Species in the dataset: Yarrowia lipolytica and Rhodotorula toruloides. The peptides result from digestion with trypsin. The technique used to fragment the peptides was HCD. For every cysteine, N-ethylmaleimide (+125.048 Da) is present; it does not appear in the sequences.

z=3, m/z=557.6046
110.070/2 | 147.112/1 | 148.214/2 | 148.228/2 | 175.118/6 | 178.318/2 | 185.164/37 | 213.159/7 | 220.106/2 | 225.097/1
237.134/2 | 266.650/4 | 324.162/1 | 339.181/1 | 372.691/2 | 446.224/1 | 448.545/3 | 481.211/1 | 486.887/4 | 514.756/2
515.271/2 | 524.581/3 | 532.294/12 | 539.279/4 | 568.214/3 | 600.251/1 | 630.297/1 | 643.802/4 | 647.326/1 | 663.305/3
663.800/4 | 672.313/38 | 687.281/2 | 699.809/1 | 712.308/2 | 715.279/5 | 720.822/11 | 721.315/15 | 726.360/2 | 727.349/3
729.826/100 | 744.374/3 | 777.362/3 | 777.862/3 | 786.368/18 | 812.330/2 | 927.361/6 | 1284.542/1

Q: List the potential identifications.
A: VIDGGNSHFPDSNRR - 0.99

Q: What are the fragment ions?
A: 729.826 is y13 2+, 672.313 is y12 2+, 185.164 is a2, 786.368 is y14 2+, 721.315 is y13-NH3 2+, 532.294 is y4, 720.822 is y13-H2O 2+, 213.159 is b2, 175.118 is y1, 266.650 is y4 2+, 486.887 is y13 3+, 643.802 is y11 2+, 663.800 is y12-NH3 2+, 744.374 is y6, 777.862 is y14-NH3 2+, 448.545 is y12 3+, 727.349 is y6-NH3, 663.305 is y12-H2O 2+, 524.581 is y14 3+, 777.362 is y14-H2O 2+, 372.691 is y6 2+, 726.360 is y6-H2O, 110.070 is immonium H, 514.756 is y8 2+, 515.271 is y4-NH3, 647.326 is y5, 630.297 is y5-NH3, 324.162 is y5 2+, 446.224 is y7 2+, 225.097 is int. SH